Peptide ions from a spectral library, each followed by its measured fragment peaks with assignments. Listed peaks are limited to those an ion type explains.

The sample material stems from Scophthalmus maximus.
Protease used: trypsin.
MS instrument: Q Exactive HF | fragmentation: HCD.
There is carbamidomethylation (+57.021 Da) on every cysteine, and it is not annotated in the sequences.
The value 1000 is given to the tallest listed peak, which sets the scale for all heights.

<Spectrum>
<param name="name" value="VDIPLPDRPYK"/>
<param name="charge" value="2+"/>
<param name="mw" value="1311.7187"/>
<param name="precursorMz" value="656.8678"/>
<peak_mz>129.102 136.076 147.113 183.149 187.108 211.144 215.103 328.187 388.208 425.240 444.750 493.277 549.819 563.330 758.389 775.410 888.495 985.546 1098.632 1213.658</peak_mz>
<intensity>33 74 34 297 37 235 195 66 103 71 33 522 209 65 25 843 148 1000 31 26</intensity>
<annotation>"y1-H2O" "immonium Y" "y1" "int. IP-CO" "a2" "int. IP" "b2" "b3" "y6++" "b4" "y7++" "y8++" "y9++" "y4" "y6-NH3" "y6" "y7" "y8" "y9" "y10"</annotation>
</Spectrum>
Estimated probability: 99%

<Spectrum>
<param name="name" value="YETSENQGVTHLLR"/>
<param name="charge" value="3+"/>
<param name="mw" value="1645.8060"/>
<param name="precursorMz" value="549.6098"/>
<peak_mz>110.071 136.076 175.119 189.087 265.118 288.203 293.113 401.287 519.299 538.349 583.817 627.334 639.394 668.846 669.346 677.857 733.377 733.876 742.380 795.483 923.542 1037.584</peak_mz>
<intensity>133 1000 127 55 531 82 233 70 97 104 77 173 284 62 126 271 55 61 65 301 102 94</intensity>
<annotation>"immonium H" "immonium Y" "y1" "int. TS" "a2" "y2" "b2" "y3" "y9++" "y4" "y10++" "y11++" "y5" "y12-H2O++" "y12-NH3++" "y12++" "y13-H2O++" "y13-H2O++ 13C" "y13++" "y7" "y8" "y9"</annotation>
</Spectrum>
Estimated probability: 99%